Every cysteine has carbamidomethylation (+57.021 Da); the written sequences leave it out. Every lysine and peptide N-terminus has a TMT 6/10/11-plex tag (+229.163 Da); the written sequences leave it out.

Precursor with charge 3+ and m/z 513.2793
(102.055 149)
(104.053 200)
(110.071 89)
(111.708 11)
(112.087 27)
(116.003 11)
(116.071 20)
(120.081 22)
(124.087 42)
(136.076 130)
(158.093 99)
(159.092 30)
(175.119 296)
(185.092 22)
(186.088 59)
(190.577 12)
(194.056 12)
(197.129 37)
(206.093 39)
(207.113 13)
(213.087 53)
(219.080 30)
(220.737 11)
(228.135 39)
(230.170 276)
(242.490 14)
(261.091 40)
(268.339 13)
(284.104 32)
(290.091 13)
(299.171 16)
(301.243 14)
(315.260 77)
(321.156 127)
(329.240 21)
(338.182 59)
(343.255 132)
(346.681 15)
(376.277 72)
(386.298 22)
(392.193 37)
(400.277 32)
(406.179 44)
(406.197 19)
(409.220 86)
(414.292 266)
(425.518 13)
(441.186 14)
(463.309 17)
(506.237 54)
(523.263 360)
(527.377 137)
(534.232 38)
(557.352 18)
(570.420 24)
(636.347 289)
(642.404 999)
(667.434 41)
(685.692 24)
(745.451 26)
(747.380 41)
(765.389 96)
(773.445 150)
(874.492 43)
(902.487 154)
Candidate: LALDMEINAYR
Confidence: secure
Mods: only the fixed ones
Molecular formula: C65[13C]4H113N16[15N]O20S
Matched intensity: 83%
Bond coverage: 10 of 10
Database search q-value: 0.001
Source protein: Lamin-B2 (LMNB2, Q03252)
Taxon: Homo sapiens
Residues the ladder does not order: none
Assignments: 102.055 (imm. E), 104.053 (imm. M), 112.087 (imm. R-NH3), 136.076 (imm. Y), 158.093 (y1-NH3), 175.119 (y1), 186.088 (int. NA), 228.135 (int. IN), 230.170 (tag ion), 261.091 (int. ME), 299.171 (int. INA), 315.260 (a1), 321.156 (y2-NH3), 338.182 (y2), 343.255 (b1), 386.298 (a2), 392.193 (y3-NH3), 409.220 (y3), 414.292 (b2), 506.237 (y8^2), 523.263 (y4), 527.377 (b3), 636.347 (y5), 642.404 (b4), 745.451 (a5), 747.380 (y6-H2O), 765.389 (y6), 773.445 (b5), 874.492 (a6), 902.487 (b6)

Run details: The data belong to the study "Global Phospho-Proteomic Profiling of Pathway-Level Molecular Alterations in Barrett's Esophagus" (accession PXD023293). The biological material was derived from Homo sapiens. Conditions of this sample: material: esophageal biopsy; multiplexed: Barrett's esophagus, paired adjacent normal and non-Barrett's control biopsies. Protease for the digest: trypsin. Instrument of acquisition: Q Exactive HF-X. Note that fragments of known charge are reported as if singly charged.